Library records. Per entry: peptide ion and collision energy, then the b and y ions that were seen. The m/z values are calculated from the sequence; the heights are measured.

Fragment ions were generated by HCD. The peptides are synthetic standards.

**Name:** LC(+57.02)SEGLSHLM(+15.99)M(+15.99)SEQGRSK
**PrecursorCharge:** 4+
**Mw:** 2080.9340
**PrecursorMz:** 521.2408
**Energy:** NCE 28
[147.113 3] <y1>
[274.122 23] <b2>
[288.167 2] <y5²⁺>
[361.154 2] <b3>
[396.204 1] <y7²⁺>
[445.876 1] <y11³⁺>
[447.267 6] <y4>
[469.722 1] <y8²⁺>
[474.887 1] <y12³⁺>
[499.242 2] <b9²⁺>
[512.582 1] <y13³⁺>
[531.589 15] <y14³⁺>
[543.239 2] <y9²⁺>
[572.760 1] <b10²⁺>
[574.603 7] <y15³⁺>
[575.326 14] <y5>
[599.781 6] <y10²⁺>
[603.614 100] <y16³⁺>
[645.950 1] <b17³⁺>
[656.957 56] <y17³⁺>
[668.311 5] <y11²⁺>
[711.827 19] <y12²⁺>
[768.369 4] <y13²⁺>
[791.401 3] <y7>
[796.880 36] <y14²⁺>
[861.401 9] <y15²⁺>
[904.917 3] <y16²⁺>

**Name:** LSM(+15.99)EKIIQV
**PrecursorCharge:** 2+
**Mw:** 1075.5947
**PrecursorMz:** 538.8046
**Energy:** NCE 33
[118.086 32] <y1>
[201.123 26] <b2>
[246.145 26] <y2>
[348.159 5] <b3>
[359.229 6] <y3>
[359.694 3] <b6²⁺>
[477.201 19] <b4>
[600.408 10] <y5>
[605.296 55] <b5>
[718.380 100] <b6>
[729.451 10] <y6>
[831.464 32] <b7>
[876.486 13] <y7>
[959.523 9] <b8>
[963.518 20] <y8>

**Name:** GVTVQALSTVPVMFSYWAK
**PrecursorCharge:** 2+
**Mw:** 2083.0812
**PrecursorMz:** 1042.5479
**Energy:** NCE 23
[218.150 2] <y2>
[258.145 7] <b3>
[357.213 6] <b4>
[404.229 5] <y3>
[485.272 8] <b5>
[556.309 15] <b6>
[654.325 7] <y5>
[669.393 21] <b7>
[756.425 11] <b8>
[801.393 5] <y6>
[857.473 6] <b9>
[864.445 6] <y15²⁺>
[932.433 6] <y7>
[956.541 16] <b10>
[1128.555 100] <y9>
[1227.623 26] <y10>
[1328.671 19] <y11>
[1415.703 34] <y12>
[1528.787 15] <y13>
[1599.824 8] <y14>
[1727.883 2] <y15>

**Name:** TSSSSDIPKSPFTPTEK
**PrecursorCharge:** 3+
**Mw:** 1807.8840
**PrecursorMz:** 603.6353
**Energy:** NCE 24
[147.113 1] <y1>
[189.087 25] <b2>
[276.119 1] <b3>
[363.151 1] <b4>
[410.216 4] <y7²⁺>
[453.732 2] <y8²⁺>
[474.256 3] <y4>
[495.741 1] <b10²⁺>
[565.210 1] <b6>
[566.306 10] <y10²⁺>
[575.304 2] <y5>
[622.848 5] <y11²⁺>
[678.294 1] <b7>
[680.361 3] <y12²⁺>
[722.372 1] <y6>
[723.877 8] <y13²⁺>
[767.393 16] <y14²⁺>
[810.909 100] <y15²⁺>
[819.425 4] <y7>
[854.425 25] <y16²⁺>
[906.457 3] <y8>
[1131.604 5] <y10>

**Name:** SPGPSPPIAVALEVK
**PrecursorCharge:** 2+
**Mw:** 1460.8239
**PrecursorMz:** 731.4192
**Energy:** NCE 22
[147.113 7] <y1>
[185.092 10] <b2>
[242.114 9] <b3>
[246.181 18] <y2>
[339.166 4] <b4>
[375.224 6] <y3>
[426.198 19] <b5>
[488.308 1] <y4>
[518.824 50] <y10²⁺>
[559.345 6] <y5>
[562.340 4] <y11²⁺>
[610.866 26] <y12²⁺>
[639.377 100] <y13²⁺>
[687.903 34] <y14²⁺>
[729.451 5] <y7>
[733.388 2] <b8>
[804.425 2] <b9>
[903.493 7] <b10>
[939.587 11] <y9>
[974.531 6] <b11>
[1036.640 38] <y10>
[1087.615 4] <b12>
[1123.672 7] <y11>
[1216.657 14] <b13>
[1220.725 6] <y12>
[1277.746 21] <y13>

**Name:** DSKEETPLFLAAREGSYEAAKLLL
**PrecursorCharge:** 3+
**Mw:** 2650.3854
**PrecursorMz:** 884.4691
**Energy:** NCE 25
[132.102 11] <y1>
[245.186 20] <y2>
[331.161 27] <b3>
[460.204 34] <b4>
[486.365 15] <y4>
[589.246 25] <b5>
[690.294 31] <b6>
[729.883 7] <b13²⁺>
[746.412 12] <y14²⁺>
[794.404 13] <b14²⁺>
[822.915 9] <b15²⁺>
[947.963 14] <b17²⁺>
[981.557 77] <y18²⁺>
[1012.484 23] <b18²⁺>
[1032.080 40] <y19²⁺>
[1048.003 35] <b19²⁺>
[1083.521 100] <b20²⁺>
[1096.602 47] <y20²⁺>
[1147.569 40] <b21²⁺>
[1161.123 62] <y21²⁺>

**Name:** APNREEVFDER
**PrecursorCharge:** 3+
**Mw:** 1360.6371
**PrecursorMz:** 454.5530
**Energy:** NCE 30
[169.097 15] <b2>
[175.119 24] <y1>
[283.140 3] <b3>
[283.632 13] <y4²⁺>
[284.646 2] <b5²⁺>
[304.162 100] <y2>
[349.167 16] <b6²⁺>
[398.701 2] <b7²⁺>
[419.188 27] <y3>
[439.241 2] <b4>
[540.259 7] <y8²⁺>
[566.257 56] <y4>
[568.284 5] <b5>
[597.281 72] <y9²⁺>
[645.807 76] <y10²⁺>
[665.325 15] <y5>
[697.326 27] <b6>
[794.368 4] <y6>
[796.395 13] <b7>

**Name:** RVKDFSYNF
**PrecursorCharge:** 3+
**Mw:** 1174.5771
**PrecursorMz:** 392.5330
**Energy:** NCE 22
[166.086 100] <y1>
[280.129 5] <y2>
[323.687 20] <b5²⁺>
[367.203 43] <b6²⁺>
[448.735 60] <b7²⁺>
[499.299 4] <b4>
[505.756 39] <b8²⁺>
[646.367 6] <b5>
[733.399 4] <b6>

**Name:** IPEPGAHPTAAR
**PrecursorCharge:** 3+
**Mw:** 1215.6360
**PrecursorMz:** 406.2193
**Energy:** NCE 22
[175.119 1] <y1>
[211.144 4] <b2>
[258.150 15] <y5²⁺>
[317.193 1] <y3>
[326.680 1] <y6²⁺>
[340.187 4] <b3>
[351.682 4] <b7²⁺>
[362.198 1] <y7²⁺>
[390.709 5] <y8²⁺>
[400.208 4] <b8²⁺>
[418.241 2] <y4>
[439.236 100] <y9²⁺>
[486.251 1] <b10²⁺>
[503.757 12] <y10²⁺>
[515.294 11] <y5>
[552.283 67] <y11²⁺>
[565.298 1] <b6>
[652.353 2] <y6>
[702.357 4] <b7>
[723.390 1] <y7>
[780.411 1] <y8>
[877.464 5] <y9>

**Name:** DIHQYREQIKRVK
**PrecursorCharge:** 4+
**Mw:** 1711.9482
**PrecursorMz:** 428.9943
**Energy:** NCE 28
[147.113 1] <y1>
[229.118 2] <b2>
[246.181 1] <y2>
[265.692 1] <y4²⁺>
[322.234 1] <y5²⁺>
[366.177 2] <b3>
[402.282 1] <y3>
[407.247 2] <y9³⁺>
[449.933 8] <y10³⁺>
[450.785 1] <y7²⁺>
[471.725 1] <b7²⁺>
[495.620 100] <y11³⁺>
[522.955 1] <b12³⁺>
[530.377 1] <y4>
[533.314 2] <y12³⁺>
[535.754 2] <b8²⁺>
[610.367 4] <y9²⁺>
[674.396 6] <y10²⁺>

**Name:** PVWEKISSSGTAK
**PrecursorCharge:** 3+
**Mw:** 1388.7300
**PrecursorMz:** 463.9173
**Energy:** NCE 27
[147.113 14] <y1>
[197.128 28] <b2>
[218.150 2] <y2>
[320.676 2] <b5²⁺>
[376.219 2] <y4>
[377.218 5] <b6²⁺>
[383.208 5] <b3>
[439.751 16] <y9²⁺>
[463.251 35] <y5>
[464.250 100] <b8²⁺>
[504.272 6] <y10²⁺>
[512.250 11] <b4>
[550.283 16] <y6>
[597.312 98] <y11²⁺>
[637.315 56] <y7>
[640.345 10] <b5>
[646.846 46] <y12²⁺>
[750.399 21] <y8>
[878.494 14] <y9>
[1007.537 7] <y10>

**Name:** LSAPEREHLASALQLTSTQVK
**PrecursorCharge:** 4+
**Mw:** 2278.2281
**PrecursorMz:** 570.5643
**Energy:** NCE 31
[147.113 18] <y1>
[201.123 16] <b2>
[246.181 7] <y2>
[272.160 2] <b3>
[281.663 3] <y5²⁺>
[332.187 11] <y6²⁺>
[369.213 2] <b4>
[374.240 3] <y3>
[388.729 3] <y7²⁺>
[397.875 3] <b11³⁺>
[459.249 4] <b13³⁺>
[460.733 14] <b8²⁺>
[475.287 19] <y4>
[517.275 19] <b9²⁺>
[539.630 3] <b15³⁺>
[552.793 32] <b10²⁺>
[562.320 70] <y5>
[573.313 6] <b16³⁺>
[596.309 39] <b11²⁺>
[631.828 98] <b12²⁺>
[663.367 100] <y6>
[688.370 66] <b13²⁺>
[752.399 66] <b14²⁺>
[776.451 44] <y7>
[808.941 7] <b15²⁺>
[904.510 6] <y8>
[920.458 6] <b8>

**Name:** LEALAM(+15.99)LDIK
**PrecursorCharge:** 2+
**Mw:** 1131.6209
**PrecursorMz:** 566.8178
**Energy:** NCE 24
[147.113 9] <y1>
[243.134 87] <b2>
[260.197 14] <y2>
[314.171 47] <b3>
[353.694 2] <y6²⁺>
[375.224 5] <y3>
[410.236 2] <y7²⁺>
[427.255 8] <b4>
[445.754 12] <y8²⁺>
[488.308 4] <y4>
[498.292 3] <b5>
[510.276 8] <y9²⁺>
[635.343 12] <y5>
[645.328 3] <b6>
[706.380 51] <y6>
[758.412 3] <b7>
[819.464 31] <y7>
[873.439 6] <b8>
[890.502 100] <y8>
[986.523 2] <b9>
[1019.544 16] <y9>

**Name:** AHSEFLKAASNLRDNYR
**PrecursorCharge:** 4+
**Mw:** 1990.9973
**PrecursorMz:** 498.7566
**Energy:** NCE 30
[175.119 36] <y1>
[209.103 33] <b2>
[296.135 3] <b3>
[338.182 3] <y2>
[407.216 3] <b7²⁺>
[425.178 5] <b4>
[436.565 8] <y11³⁺>
[442.735 3] <b8²⁺>
[452.225 18] <y3>
[474.260 6] <y12³⁺>
[475.925 2] <b13³⁺>
[514.267 8] <b14³⁺>
[519.260 7] <y8²⁺>
[523.283 12] <y13³⁺>
[554.778 33] <y9²⁺>
[566.297 5] <y14³⁺>
[567.252 5] <y4>
[590.297 100] <y10²⁺>
[595.308 51] <y15³⁺>
[635.333 5] <b12²⁺>
[640.994 7] <y16³⁺>
[654.344 37] <y11²⁺>
[685.330 10] <b6>
[710.886 6] <y12²⁺>
[784.421 5] <y13²⁺>
[892.458 3] <y15²⁺>